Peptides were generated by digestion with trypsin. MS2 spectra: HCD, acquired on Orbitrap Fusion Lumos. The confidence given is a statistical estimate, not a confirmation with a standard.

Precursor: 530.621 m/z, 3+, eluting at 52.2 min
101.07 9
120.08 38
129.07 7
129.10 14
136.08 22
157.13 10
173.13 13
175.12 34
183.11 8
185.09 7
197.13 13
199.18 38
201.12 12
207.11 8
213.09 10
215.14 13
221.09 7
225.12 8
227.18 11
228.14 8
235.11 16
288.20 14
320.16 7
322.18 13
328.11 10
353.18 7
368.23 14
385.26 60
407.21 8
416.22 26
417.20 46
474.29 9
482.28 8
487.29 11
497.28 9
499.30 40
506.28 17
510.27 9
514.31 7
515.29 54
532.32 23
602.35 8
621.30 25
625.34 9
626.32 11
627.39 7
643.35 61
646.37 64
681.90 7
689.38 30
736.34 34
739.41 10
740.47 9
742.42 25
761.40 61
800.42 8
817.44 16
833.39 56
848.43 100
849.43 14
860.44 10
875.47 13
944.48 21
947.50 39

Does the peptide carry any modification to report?
None to report.

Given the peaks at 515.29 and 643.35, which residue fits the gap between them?
The gap amounts to 128.06; the matching residue is glutamine (Q) at residue mass 128.06.

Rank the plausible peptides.
KASEVQVSDFNPIR
Match confidence: confident, 99%

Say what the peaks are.
101.07  imm(Q)
120.08  imm(F)
175.12  y1
183.11  b2-NH3
228.14  internal VQ
288.20  y2
322.18  b6++
368.23  y3-NH3
385.26  y3
416.22  b4
482.28  y4-NH3
487.29  a5
497.28  b5-H2O
499.30  y4
515.29  b5
625.34  b6-H2O
626.32  b6-NH3
643.35  b6
646.37  y5
742.42  b7
761.40  y6
848.43  y7
944.48  b9
947.50  y8

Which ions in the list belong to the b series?
b4, b5, b6, b7 and b9.